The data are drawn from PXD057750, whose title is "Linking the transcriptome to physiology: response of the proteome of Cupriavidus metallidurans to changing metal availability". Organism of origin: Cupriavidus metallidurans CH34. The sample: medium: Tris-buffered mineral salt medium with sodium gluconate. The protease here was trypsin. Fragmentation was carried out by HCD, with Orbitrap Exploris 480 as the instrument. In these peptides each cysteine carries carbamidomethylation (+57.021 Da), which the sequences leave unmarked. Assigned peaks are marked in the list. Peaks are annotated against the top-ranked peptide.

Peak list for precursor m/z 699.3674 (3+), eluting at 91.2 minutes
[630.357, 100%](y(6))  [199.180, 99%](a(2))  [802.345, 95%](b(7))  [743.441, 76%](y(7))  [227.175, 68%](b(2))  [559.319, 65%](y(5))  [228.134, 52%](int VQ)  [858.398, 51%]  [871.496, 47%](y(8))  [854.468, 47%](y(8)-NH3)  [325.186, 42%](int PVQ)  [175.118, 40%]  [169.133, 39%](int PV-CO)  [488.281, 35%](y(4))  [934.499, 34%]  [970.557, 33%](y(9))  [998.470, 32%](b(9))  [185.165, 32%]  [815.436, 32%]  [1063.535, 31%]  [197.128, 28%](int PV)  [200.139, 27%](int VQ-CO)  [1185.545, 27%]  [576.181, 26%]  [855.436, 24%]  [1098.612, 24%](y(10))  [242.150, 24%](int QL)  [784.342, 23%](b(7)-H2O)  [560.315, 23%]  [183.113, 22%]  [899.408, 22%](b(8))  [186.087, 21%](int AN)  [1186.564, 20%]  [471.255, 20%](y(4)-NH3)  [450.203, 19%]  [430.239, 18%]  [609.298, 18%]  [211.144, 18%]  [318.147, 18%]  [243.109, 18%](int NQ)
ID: LLEDTDDPVQVQLAANQVK - 99%
Calculated mass: 2095.0797 Da
Error: +0.3 ppm
Matched intensity: 70%
Backbone bonds with an ion: 10 of 18
Organism: Cupriavidus metallidurans
Observed mass: 2095.080 Da
Order not fixed by the main ion series: E3-D7, N16-K19